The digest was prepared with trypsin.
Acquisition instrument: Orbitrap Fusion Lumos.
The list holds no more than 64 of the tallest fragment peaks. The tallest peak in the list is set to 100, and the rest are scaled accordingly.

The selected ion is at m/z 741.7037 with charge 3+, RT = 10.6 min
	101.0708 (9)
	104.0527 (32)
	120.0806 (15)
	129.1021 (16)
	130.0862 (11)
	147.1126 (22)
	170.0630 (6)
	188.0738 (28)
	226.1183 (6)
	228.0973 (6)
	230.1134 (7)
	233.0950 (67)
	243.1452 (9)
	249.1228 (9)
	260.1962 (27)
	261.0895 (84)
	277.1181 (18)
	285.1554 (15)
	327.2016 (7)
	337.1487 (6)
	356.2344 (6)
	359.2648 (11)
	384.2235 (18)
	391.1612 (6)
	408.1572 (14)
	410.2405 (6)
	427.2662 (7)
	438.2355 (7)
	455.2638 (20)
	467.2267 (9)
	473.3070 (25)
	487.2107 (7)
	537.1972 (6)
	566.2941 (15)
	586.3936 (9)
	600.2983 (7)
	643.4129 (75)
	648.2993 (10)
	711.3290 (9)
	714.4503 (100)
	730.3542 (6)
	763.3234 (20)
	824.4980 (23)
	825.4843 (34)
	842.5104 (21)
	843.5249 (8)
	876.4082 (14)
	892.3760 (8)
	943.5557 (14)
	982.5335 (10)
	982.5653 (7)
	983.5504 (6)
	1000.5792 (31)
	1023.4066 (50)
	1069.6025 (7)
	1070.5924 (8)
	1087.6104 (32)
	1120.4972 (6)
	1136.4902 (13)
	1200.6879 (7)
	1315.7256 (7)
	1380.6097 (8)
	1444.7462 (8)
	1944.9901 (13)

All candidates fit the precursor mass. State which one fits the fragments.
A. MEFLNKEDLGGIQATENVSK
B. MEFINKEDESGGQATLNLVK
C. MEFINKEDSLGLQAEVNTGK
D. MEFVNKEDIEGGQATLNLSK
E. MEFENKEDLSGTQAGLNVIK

It's E: MEFENKEDLSGTQAGLNVIK. How many b and y ions does each candidate match? 3 for A, 10 for B, 3 for C, 3 for D and 18 for E.

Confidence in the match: 0.99
Fragment assignments: 101.0708 imm Q | 104.0527 imm M | 120.0806 imm F | 129.1021 y1-H2O | 130.0862 y1-NH3 | 147.1126 y1 | 230.1134 int. TQ | 233.0950 a2 | 243.1452 int. NK | 249.1228 int. EF-CO | 260.1962 y2 | 261.0895 b2 | 277.1181 int. EF | 285.1554 int. GLN | 327.2016 int. LNV | 359.2648 y3 | 384.2235 int. GLNV | 391.1612 int. FEN | 408.1572 b3 | 473.3070 y4 | 487.2107 int. NKED | 537.1972 b4 | 586.3936 y5 | 643.4129 y6 | 714.4503 y7 | 825.4843 y8-NH3 | 842.5104 y8 | 943.5557 y9 | 982.5653 y10-H2O | 983.5504 y10-NH3 | 1000.5792 y10 | 1023.4066 b8 | 1069.6025 y11-H2O | 1070.5924 y11-NH3 | 1087.6104 y11 | 1136.4902 b9 | 1200.6879 y12 | 1315.7256 y13 | 1944.9901 y18-H2O